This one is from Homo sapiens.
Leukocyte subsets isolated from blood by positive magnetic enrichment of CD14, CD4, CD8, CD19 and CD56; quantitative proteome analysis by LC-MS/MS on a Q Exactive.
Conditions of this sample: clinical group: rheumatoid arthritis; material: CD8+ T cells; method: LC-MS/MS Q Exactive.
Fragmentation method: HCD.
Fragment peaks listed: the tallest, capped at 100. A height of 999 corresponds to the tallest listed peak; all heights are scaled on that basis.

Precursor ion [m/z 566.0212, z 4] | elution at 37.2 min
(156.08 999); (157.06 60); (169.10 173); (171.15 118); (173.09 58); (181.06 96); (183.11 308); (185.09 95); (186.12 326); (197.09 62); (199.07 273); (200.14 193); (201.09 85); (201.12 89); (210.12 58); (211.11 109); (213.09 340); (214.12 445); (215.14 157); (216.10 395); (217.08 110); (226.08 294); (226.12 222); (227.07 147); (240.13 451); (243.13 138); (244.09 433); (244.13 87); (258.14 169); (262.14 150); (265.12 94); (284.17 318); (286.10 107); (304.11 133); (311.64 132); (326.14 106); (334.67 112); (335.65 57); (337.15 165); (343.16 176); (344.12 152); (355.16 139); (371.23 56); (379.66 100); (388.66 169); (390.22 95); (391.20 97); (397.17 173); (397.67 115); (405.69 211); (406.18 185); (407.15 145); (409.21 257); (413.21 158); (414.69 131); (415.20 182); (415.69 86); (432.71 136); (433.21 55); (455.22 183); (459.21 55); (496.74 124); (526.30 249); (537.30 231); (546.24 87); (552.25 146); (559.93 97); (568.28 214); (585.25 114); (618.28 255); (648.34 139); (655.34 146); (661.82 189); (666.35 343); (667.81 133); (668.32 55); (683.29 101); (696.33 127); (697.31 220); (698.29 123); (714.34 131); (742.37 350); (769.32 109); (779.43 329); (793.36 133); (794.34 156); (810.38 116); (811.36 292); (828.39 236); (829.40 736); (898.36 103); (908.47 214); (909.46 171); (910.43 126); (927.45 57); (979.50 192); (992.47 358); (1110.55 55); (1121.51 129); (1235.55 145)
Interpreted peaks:
- y1+, 156.08
- y2+, 284.17
- y3+, 413.21
- y4+, 526.30
- y5+, 655.34
- y6+, 742.37
- y7+, 829.40
- y7++, 415.20
- y8+, 992.47
- y8++, 496.74
- y9+, 1121.51
- y10+, 1235.55
- y10++, 618.28
- y11++, 667.81
- b6+, 714.34
- b7+, 828.39
- b7++, 414.69
- b8+, 927.45
- y9-H2O++, 552.25
- b2-H2O+, 210.12
- b2-NH3+, 211.11
- b5-NH3+, 568.28
- b6-H2O+, 696.33
- b6-NH3+, 697.31
- b7-H2O+, 810.38
- b7-NH3+, 811.36
- b7-H2O++, 405.69
- b7-NH3++, 406.18
- b8-NH3+, 910.43
- b8-H2O++, 455.22
- a2+, 200.14
- internal SSE-H2O, 286.10
- internal SSE, 304.11
- internal ENV, 343.16
- internal LEK, 371.23
- internal NEY, 407.15
- internal SELE, 459.21
Leading candidate: QVKDNENVVNEYSSELEKH
Match confidence: secure, 99%
Mass error: -2.2 ppm
Share of listed intensity explained: 42%
Backbone bonds with an ion: 13 of 18
Protein: Fibrinogen beta chain (FGB, P02675)
Position in protein: 161-179
Species: Homo sapiens
Residues the ladder does not order: Q1-E6